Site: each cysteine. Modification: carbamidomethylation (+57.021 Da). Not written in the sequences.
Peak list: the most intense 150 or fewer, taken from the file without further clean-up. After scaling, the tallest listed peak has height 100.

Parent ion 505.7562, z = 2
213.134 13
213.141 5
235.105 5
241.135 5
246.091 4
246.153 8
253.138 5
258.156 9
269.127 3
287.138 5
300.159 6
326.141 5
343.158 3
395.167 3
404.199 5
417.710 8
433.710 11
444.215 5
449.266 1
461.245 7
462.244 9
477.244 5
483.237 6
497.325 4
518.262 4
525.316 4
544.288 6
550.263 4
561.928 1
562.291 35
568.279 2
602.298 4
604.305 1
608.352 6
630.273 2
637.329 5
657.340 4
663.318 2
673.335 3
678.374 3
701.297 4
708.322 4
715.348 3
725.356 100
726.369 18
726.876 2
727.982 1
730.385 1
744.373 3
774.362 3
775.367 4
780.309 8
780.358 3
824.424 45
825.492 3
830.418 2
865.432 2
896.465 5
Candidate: WVYTNTAR
Conf.: 99%
PTMs: none | Molecular formula: C46H67N13O13 | Calculated monoisotopic mass: 1009.4981 Da | Intensity explained: 51% | Bond coverage: 5 of 7 | Organism: Flavobacterium johnsoniae | Residues the ladder does not order: N5-T6, A7-R8
Identified fragments: y2 = 246.153; y4 = 461.245; y5 = 562.291; y6 = 725.356; y7 = 824.424; b4 = 550.263; y4-NH3 = 444.215; y6-NH3 = 708.322; y7-NH3^2 = 404.199; a2 = 258.156

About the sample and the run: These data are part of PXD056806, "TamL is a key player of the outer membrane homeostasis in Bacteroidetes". Source organism: Flavobacterium johnsoniae. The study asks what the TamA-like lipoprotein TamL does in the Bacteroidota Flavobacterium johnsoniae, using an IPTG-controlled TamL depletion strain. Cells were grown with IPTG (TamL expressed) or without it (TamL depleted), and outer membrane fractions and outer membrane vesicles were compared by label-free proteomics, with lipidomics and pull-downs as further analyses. Conditions of this sample: medium: CYE medium. Proteolysis was carried out with trypsin. Spectrometer: timsTOF Pro.